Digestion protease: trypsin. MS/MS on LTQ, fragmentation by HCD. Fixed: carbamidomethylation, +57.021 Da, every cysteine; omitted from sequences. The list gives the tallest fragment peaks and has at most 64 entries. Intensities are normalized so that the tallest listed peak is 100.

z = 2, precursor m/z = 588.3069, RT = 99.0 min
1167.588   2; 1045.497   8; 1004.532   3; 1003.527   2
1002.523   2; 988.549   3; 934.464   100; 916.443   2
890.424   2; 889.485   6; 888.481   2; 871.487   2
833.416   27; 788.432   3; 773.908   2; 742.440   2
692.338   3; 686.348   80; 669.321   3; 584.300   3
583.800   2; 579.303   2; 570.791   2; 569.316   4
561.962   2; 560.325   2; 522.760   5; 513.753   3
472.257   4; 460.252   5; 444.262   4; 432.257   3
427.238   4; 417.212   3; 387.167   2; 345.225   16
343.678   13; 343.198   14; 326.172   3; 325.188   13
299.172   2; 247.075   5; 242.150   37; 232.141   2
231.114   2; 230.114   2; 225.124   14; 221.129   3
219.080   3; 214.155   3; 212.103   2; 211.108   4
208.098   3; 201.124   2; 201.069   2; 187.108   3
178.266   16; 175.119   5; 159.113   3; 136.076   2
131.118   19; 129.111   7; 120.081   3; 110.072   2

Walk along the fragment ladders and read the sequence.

The precursor ion at m/z 588.3069 carries charge 2+, so its neutral mass is 1174.599 Da.

y series, read from the C-terminus, beginning at water plus a proton (19.018):
y1 175.119: +156.101 = R
y2 232.141: +57.022 = G
y3 345.225: +113.084 = L/I
y4 460.252: +115.027 = D
y6 686.348: +226.096 = a mass that would fit E + P
y7 833.416: +147.068 = F
y8 934.464: +101.048 = T
From the last y ion to the intact peptide (MH+): 241.14 = a mass that would fit L/I + Q

b series from the N-terminal end, starting value H+ (1.007):
b2 242.150: +241.143 = a mass that would fit L/I + Q
b3 343.198: +101.048 = T

Reading, N- to C-terminus: {241.143}TF{226.096}DLGR (unresolved stretches are given as masses). L = Leu or Ile.

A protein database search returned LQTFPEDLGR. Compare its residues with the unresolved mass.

241.143 Da is LQ, whose residues add up to 241.143.
226.096 Da is PE, whose residues add up to 226.095.
Whole peptide: calculated 1174.598 Da, measured 1174.599.

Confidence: 0.99
Fragment annotation:
- immonium F, 120.081
- y1, 175.119
- internal QT-H2O, 212.103
- a2, 214.155
- b2-NH3, 225.124
- internal QT, 230.114
- y2, 232.141
- b2, 242.150
- b3-H2O, 325.188
- b3-NH3, 326.172
- b3, 343.198
- y6++, 343.678
- y3, 345.225
- y7++, 417.212
- y4, 460.252
- b4-H2O, 472.257
- y9-H2O++, 522.760
- prec-H2O++, 579.303
- y6-NH3, 669.321
- y6, 686.348
- y7, 833.416
- y8, 934.464
- y9-NH3, 1045.497